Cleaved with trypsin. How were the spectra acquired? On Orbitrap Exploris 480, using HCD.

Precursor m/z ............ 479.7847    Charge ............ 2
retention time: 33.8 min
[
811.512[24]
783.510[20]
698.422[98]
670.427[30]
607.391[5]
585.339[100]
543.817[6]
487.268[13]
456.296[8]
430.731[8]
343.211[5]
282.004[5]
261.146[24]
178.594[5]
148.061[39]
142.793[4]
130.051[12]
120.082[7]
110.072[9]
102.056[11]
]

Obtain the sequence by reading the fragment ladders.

The neutral mass calculated from the precursor m/z 479.7847 and charge 2+ is 957.555 Da.

b series (read from the N-terminus; start 1.007, a proton):
b? 343.211: +342.204 = a gap that this step does not resolve
b? 456.296: +113.085 = L/I
b? 585.339: +129.043 = E
b? 698.422: +113.083 = L/I
b? 811.512: +113.090 = L/I
MH+ minus water minus the last b ion: 129.04 = E

The steps fix <342.204>LELLE, where a mass stands for residues that they leave open. L is written for L/I.

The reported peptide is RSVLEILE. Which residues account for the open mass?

342.204 = RSV (calculated 342.202)
Calculated mass 957.549 Da; observed 957.555 Da.

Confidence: very strong, 99%
Peak labels: 102.056 -> imm E | 130.051 -> y1-H2O | 148.061 -> y1 | 261.146 -> y2 | 343.211 -> b3 | 456.296 -> b4 | 585.339 -> b5 | 670.427 -> a6 | 698.422 -> b6 | 783.510 -> a7 | 811.512 -> b7